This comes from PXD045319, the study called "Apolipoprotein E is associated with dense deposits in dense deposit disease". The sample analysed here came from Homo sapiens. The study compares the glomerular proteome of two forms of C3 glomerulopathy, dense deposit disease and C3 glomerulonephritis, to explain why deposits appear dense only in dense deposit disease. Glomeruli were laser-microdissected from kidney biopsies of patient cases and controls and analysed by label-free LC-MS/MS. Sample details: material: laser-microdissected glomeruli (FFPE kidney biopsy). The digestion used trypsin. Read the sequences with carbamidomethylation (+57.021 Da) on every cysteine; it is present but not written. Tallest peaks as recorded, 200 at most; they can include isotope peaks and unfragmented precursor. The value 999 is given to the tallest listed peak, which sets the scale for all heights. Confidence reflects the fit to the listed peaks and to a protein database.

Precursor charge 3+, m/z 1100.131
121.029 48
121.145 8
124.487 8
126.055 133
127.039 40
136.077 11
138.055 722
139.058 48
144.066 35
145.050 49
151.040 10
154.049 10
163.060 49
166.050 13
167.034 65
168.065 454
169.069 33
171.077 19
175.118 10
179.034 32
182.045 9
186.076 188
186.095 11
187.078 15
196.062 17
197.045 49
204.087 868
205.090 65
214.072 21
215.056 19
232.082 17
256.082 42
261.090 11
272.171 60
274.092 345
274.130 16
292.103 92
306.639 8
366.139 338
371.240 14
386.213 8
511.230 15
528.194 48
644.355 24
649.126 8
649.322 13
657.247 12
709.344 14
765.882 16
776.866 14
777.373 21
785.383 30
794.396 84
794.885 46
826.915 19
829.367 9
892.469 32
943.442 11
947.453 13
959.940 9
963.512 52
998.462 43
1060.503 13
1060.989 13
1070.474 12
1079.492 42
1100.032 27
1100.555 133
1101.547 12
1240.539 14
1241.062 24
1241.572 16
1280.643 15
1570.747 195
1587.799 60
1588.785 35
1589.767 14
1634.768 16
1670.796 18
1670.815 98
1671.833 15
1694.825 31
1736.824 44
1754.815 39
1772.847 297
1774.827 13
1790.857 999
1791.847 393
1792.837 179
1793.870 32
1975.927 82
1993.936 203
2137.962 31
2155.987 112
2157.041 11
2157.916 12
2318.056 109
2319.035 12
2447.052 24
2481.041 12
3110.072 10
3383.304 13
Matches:
* EMLHN(+1710.60)ATFCLVPR, 90%
Chemical formula: C134H216N24O67S2; Monoisotopic mass: 3297.3674 Da; Matched intensity: 70%; Cleavages seen: 8 of 12; Organism: Homo sapiens; Stretches of unproven order: E1-M2, L3-H4, T7-F8, C9-L10
Ions assigned: 175.118: y1 +R, 272.171: y2 +P, 371.240: y3 +V, 644.355: y5 +CL, 892.469: y7 +TF, 963.512: y8 +A, 261.090: b2 +EM, 511.230: b4 +LH, 138.055: HexNAc fragment oxonium, 144.066: HexNAc fragment oxonium, 168.065: HexNAc-2H2O oxonium, 186.076: HexNAc-H2O oxonium, 204.087: HexNAc oxonium, 274.092: NeuAc-H2O oxonium, 292.103: NeuAc oxonium, 366.139: HexHexNAc oxonium, 528.194: Hex2HexNAc oxonium, 794.396: Y0²⁺, 1240.539: Y5²⁺, 1790.857: Y1, 1993.936: Y2, 2155.987: Y3, 2318.056: Y4, 139.058: HexNAc fragment oxonium isotope, 169.069: HexNAc-2H2O oxonium isotope, 187.078: HexNAc-H2O oxonium isotope, 205.090: HexNAc oxonium isotope, 1791.847: Y1 isotope, 1792.837: Y1 2nd isotope